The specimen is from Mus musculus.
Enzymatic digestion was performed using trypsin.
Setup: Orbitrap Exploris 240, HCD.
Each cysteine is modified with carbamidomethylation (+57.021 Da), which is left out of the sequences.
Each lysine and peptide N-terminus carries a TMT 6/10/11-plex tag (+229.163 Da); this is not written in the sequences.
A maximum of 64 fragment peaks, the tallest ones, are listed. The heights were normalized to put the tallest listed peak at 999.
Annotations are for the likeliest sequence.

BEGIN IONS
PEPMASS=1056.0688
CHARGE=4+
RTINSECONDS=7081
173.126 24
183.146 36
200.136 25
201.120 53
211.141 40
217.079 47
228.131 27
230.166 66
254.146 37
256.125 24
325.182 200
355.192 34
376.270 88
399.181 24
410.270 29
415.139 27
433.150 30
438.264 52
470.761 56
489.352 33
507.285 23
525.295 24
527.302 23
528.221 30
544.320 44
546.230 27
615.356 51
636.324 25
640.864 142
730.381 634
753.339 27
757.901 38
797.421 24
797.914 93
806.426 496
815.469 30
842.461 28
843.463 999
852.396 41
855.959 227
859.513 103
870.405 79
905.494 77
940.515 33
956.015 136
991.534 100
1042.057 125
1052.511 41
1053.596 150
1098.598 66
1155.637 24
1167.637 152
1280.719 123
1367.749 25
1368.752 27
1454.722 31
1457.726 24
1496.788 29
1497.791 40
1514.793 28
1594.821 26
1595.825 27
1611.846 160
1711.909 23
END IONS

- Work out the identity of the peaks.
  173.126 → int. IS-CO
183.146 → int. IP-CO
200.136 → int. IN-CO
201.120 → int. IS
211.141 → int. IP
217.079 → int. SE
228.131 → int. IN
230.166 → intact tag
325.182 → int. PIN
376.270 → y1
433.150 → int. SETD
438.264 → int. IPIN
489.352 → y2
525.295 → int. PINIS
544.320 → b4
615.356 → b5
730.381 → b6
757.901 → y11 2+
797.421 → y12-H2O 2+
797.914 → y12-NH3 2+
806.426 → y12 2+
815.469 → a7
843.463 → b7
855.959 → y13 2+
859.513 → y5
905.494 → y14 2+
940.515 → b8
956.015 → y15 2+
991.534 → y16 2+
1042.057 → y17 2+
1053.596 → b9
1098.598 → y18 2+
1167.637 → b10
1280.719 → b11
1367.749 → b12
1368.752 → b12 M+1
1496.788 → b13
1497.791 → b13 M+1
1514.793 → y11
1594.821 → y12-NH3
1595.825 → y12-NH3 M+1
1611.846 → y12

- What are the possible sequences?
  1. VGSAADIPINISETDLSLLTATVVPPSGREEPCLLK [0.99]

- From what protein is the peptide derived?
  Filamin-A (Flna, Q8BTM8), residues 1965 to 2000.

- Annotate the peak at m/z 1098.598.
  The ion at m/z 1098.598 is y18 2+, corresponding to the last 18 residues (LTATVVPPSGREEPCLLK), charge 2+.